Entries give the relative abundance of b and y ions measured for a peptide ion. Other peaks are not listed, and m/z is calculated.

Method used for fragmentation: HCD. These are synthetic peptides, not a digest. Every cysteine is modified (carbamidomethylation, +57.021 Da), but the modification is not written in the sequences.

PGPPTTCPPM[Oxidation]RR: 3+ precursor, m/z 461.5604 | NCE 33
155.081:0.318 (b2)|175.119:0.108 (y1)|252.134:0.029 (b3)|331.220:0.010 (y2)|336.684:0.012 (y5^2)
349.187:0.006 (b4)|416.699:0.016 (y6^2)|450.235:0.007 (b5)|467.223:0.044 (y7^2)|517.747:0.140 (y8^2)
566.273:1.000 (y9^2)|614.800:0.211 (y10^2)|643.311:0.580 (y11^2)|672.361:0.020 (y5)|1131.540:0.005 (y9)

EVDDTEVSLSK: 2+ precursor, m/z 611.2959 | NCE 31
147.113:0.363 (y1)|229.118:0.206 (b2)|234.145:0.345 (y2)|344.145:0.080 (b3)|347.229:0.208 (y3)
434.261:0.593 (y4)|533.329:0.366 (y5)|662.372:0.393 (y6)|763.420:0.397 (y7)|878.447:0.333 (y8)
993.474:1.000 (y9)

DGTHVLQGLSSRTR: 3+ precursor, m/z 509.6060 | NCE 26
173.056:0.021 (b2)|175.119:0.029 (y1)|274.103:0.038 (b3)|303.670:0.010 (y5^2)|388.722:0.041 (y7^2)
411.162:0.146 (b4)|452.752:0.101 (y8^2)|509.294:1.000 (y9^2)|558.828:0.735 (y10^2)|606.332:0.010 (y5)
623.315:0.026 (b6)|627.357:0.416 (y11^2)|677.881:0.038 (y12^2)|751.373:0.012 (b7)|808.395:0.033 (b8)

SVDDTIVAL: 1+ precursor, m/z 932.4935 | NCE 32
187.108:0.326 (b2)|203.139:0.052 (y2)|302.135:0.211 (b3)|302.207:0.032 (y3)|417.162:0.408 (b4)
518.209:1.000 (b5)|631.293:0.333 (b6)|730.362:0.058 (b7)|801.399:0.030 (b8)

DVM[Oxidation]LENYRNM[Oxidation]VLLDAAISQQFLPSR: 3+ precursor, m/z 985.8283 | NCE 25
175.119:0.058 (y1)|359.204:1.000 (y3)|472.288:0.199 (y4)|619.356:0.175 (y5)|649.779:0.111 (b10^2)
699.313:0.138 (b11^2)|755.855:0.098 (b12^2)|812.397:0.121 (b13^2)|869.911:0.101 (b14^2)|875.473:0.149 (y7)
905.429:0.161 (b15^2)|940.948:0.145 (b16^2)|962.505:0.367 (y8)|1075.589:0.159 (y9)|1146.627:0.161 (y10)
1510.703:0.081 (b12)

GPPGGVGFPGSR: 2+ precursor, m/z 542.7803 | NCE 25
155.081:0.384 (b2)|175.119:0.007 (y1)|252.134:0.053 (b3)|309.156:0.046 (b4)|319.172:0.007 (y3)
366.177:0.050 (b5)|416.225:0.135 (y4)|465.246:0.168 (b6)|465.743:0.234 (y10^2)|514.270:0.125 (y11^2)
522.267:0.030 (b7)|563.294:0.044 (y5)|620.315:0.239 (y6)|669.336:0.065 (b8)|719.383:0.049 (y7)
776.405:0.086 (y8)|833.426:0.161 (y9)|930.479:1.000 (y10)

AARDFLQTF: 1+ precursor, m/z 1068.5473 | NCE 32
299.183:0.580 (b3)|414.210:1.000 (b4)|674.362:0.354 (b6)|802.421:0.500 (b7)|903.468:0.635 (b8)
926.473:0.290 (y7)

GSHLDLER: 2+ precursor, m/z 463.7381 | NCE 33
145.061:0.043 (b2)|175.119:0.345 (y1)|282.120:0.374 (b3)|304.162:0.052 (y2)|391.711:0.939 (y6^2)
395.204:0.055 (b4)|417.246:0.377 (y3)|435.227:0.121 (y7^2)|510.231:0.076 (b5)|532.273:0.739 (y4)
645.357:1.000 (y5)|782.416:0.112 (y6)

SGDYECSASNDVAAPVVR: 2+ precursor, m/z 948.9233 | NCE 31
145.061:0.034 (b2)|175.119:0.171 (y1)|260.088:0.367 (b3)|274.187:0.101 (y2)|373.256:0.026 (y3)
423.151:0.107 (b4)|470.309:1.000 (y4)|541.346:0.425 (y5)|552.194:0.151 (b5)|612.383:0.490 (y6)
673.330:0.025 (y13^2)|711.451:0.286 (y7)|712.224:0.052 (b6)|799.256:0.047 (b7)|826.478:0.163 (y8)
870.293:0.038 (b8)|940.521:0.210 (y9)|1027.553:0.574 (y10)|1098.590:0.373 (y11)|1185.622:0.498 (y12)
1345.653:0.458 (y13)|1474.695:0.129 (y14)

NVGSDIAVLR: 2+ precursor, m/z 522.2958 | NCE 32
175.119:0.044 (y1)|214.119:0.164 (b2)|271.140:0.019 (b3)|286.200:0.001 (y5^2)|288.203:0.025 (y2)
358.172:0.003 (b4)|387.271:0.028 (y3)|458.309:0.098 (y4)|465.274:0.005 (y9^2)|473.199:0.004 (b5)
571.393:0.131 (y5)|586.283:0.003 (b6)|686.420:0.065 (y6)|773.452:0.093 (y7)|830.473:1.000 (y8)
929.541:0.012 (y9)

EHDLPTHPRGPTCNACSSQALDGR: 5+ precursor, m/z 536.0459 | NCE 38
175.119:0.131 (y1)|230.629:0.039 (y4^2)|232.140:1.000 (y2)|267.109:0.260 (b2)|347.164:0.539 (b6^2)
347.167:0.539 (y3)|382.136:0.223 (b3)|415.693:0.040 (b7^2)|446.890:0.033 (b12^3)|460.251:0.431 (y4)
495.220:0.166 (b4)|500.233:0.069 (b13^3)|531.289:0.709 (y5)|538.248:0.233 (b14^3)|542.270:0.022 (b9^2)
561.927:0.103 (b15^3)|659.347:0.178 (y6)|669.831:0.032 (b12^2)|693.320:0.067 (b6)|746.379:0.053 (y7)
749.846:0.082 (b13^2)|806.868:0.140 (b14^2)|830.379:0.031 (b7)|842.386:0.087 (b15^2)

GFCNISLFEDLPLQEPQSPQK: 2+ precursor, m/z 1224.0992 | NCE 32
205.097:0.040 (b2)|365.128:0.094 (b3)|372.224:0.345 (y3)|459.256:0.201 (y4)|479.171:0.112 (b4)
592.255:0.214 (b5)|679.287:0.049 (b6)|684.367:1.000 (y6)|813.410:0.165 (y7)|941.469:0.090 (y8)
1054.553:0.043 (y9)|1151.605:0.829 (y10)|1264.690:0.218 (y11)|1379.717:0.176 (y12)|1508.759:0.136 (y13)
1655.828:0.146 (y14)|1768.912:0.055 (y15)|1855.944:0.134 (y16)

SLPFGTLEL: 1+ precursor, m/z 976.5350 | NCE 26
201.123:0.007 (b2)|261.145:0.018 (y2)|298.176:0.020 (b3)|374.229:0.012 (y3)|445.245:0.013 (b4)
475.276:0.010 (y4)|502.266:0.018 (b5)|532.298:0.026 (y5)|603.314:0.075 (b6)|679.366:0.008 (y6)
716.398:0.073 (b7)|776.419:1.000 (y7)|845.440:0.083 (b8)|889.503:0.008 (y8)

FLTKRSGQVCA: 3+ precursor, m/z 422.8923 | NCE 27
250.086:0.276 (y2)|261.160:0.342 (b2)|349.154:0.008 (y3)|362.207:0.044 (b3)|395.732:0.010 (b7^2)
459.761:0.584 (b8^2)|503.759:0.053 (y9^2)|509.296:1.000 (b9^2)|560.301:0.035 (y10^2)|589.311:0.140 (b10^2)
646.404:0.019 (b5)|790.457:0.014 (b7)|918.516:0.135 (b8)|1017.584:0.030 (b9)